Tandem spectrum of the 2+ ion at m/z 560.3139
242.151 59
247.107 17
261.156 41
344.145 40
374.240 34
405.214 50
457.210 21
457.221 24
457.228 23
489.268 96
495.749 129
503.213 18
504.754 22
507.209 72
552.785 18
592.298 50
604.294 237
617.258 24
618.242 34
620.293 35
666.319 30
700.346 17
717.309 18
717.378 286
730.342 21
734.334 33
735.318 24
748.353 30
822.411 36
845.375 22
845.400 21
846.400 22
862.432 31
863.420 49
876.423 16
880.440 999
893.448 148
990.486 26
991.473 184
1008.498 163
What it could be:
* LIAGVNETFR 0.90
Modifications: none | Elemental formula: C50H82N14O15 | Calculated monoisotopic mass: 1118.6084 Da | Intensity explained: 8% | Bonds covered: 3 of 9 | Observed mass: 1118.613 Da | Order not fixed by the main ion series: G4-V5, N6-R10
Peak annotations: 666.319: y5 | 822.411: y7 | 893.448: y8 | 748.353: y6-NH3 | 876.423: y8-NH3
Likely interfering peptide: IQYLDDLNK [z=2] - 242.151: b2 | 261.156: y2 | 374.240: y3 | 405.214: b3 | 489.268: y4 | 604.294: y5 | 717.378: y6 | 880.440: y7 | 1008.498: y8

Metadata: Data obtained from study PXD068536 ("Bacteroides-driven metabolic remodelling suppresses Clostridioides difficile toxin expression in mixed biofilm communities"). Sample: Phocaeicola dorei CL02T00C15. The study asks how Bacteroides species change Clostridioides difficile toxin expression in mixed biofilms. Proteomics compares Phocaeicola (Bacteroides) dorei biofilms grown alone with biofilms co-cultured with C. difficile, three biological replicates each. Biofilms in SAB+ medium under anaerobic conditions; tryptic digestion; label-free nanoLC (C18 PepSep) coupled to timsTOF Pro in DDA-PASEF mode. Sample conditions: strain: CL02T00C15; medium: SAB+ broth. Proteolysis was carried out with trypsin. Note that the instrument was timsTOF Pro.